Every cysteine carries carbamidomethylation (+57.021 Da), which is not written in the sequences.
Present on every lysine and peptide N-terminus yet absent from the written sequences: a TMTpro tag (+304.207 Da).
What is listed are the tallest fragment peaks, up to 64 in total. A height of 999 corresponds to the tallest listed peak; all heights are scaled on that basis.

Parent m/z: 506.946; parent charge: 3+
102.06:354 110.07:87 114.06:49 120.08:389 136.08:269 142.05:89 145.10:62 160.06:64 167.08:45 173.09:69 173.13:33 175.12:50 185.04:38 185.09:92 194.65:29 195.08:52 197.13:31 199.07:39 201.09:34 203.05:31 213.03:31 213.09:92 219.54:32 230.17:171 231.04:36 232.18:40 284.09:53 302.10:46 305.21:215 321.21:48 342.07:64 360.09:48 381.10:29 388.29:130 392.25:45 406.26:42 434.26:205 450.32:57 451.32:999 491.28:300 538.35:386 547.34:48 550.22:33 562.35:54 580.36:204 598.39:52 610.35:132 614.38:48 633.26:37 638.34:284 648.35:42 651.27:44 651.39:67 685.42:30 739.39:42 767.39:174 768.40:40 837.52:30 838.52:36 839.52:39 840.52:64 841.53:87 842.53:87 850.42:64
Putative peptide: EGFETAEK - confident
Mods: only the fixed ones | Bond coverage: 7 of 7 | Residues the ladder does not order: none
Annotated peaks:
102.06 354 imm E
110.07 87 none
114.06 49 none
120.08 389 imm F
136.08 269 none
142.05 89 none
145.10 62 internal TA-CO
160.06 64 none
167.08 45 none
173.09 69 internal TA
173.13 33 none
175.12 50 none
185.04 38 none
185.09 92 none
194.65 29 none
195.08 52 none
197.13 31 none
199.07 39 none
201.09 34 internal AE
203.05 31 none
213.03 31 none
213.09 92 none
219.54 32 none
230.17 171 none
231.04 36 none
232.18 40 none
284.09 53 none
302.10 46 none
305.21 215 cleaved tag
321.21 48 none
342.07 64 none
360.09 48 none
381.10 29 none
388.29 130 none
392.25 45 none
406.26 42 a1+
434.26 205 b1+
450.32 57 none
451.32 999 y1+
491.28 300 b2+
538.35 386 none
547.34 48 none
550.22 33 none
562.35 54 y2-H2O+
580.36 204 y2+
598.39 52 none
610.35 132 a3+
614.38 48 none
633.26 37 none
638.34 284 b3+
648.35 42 none
651.27 44 none
651.39 67 y3+
685.42 30 none
739.39 42 a4+
767.39 174 b4+
768.40 40 none
837.52 30 none
838.52 36 none
839.52 39 none
840.52 64 none
841.53 87 none
842.53 87 none
850.42 64 b5-H2O+

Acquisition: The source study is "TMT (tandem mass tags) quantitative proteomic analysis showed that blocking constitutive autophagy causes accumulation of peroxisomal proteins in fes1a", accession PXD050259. Taxonomy: Arabidopsis thaliana. Experimental condition: material: seedlings; medium: MS solid medium. Digestion was done with trypsin. Setup: Q Exactive HF, HCD.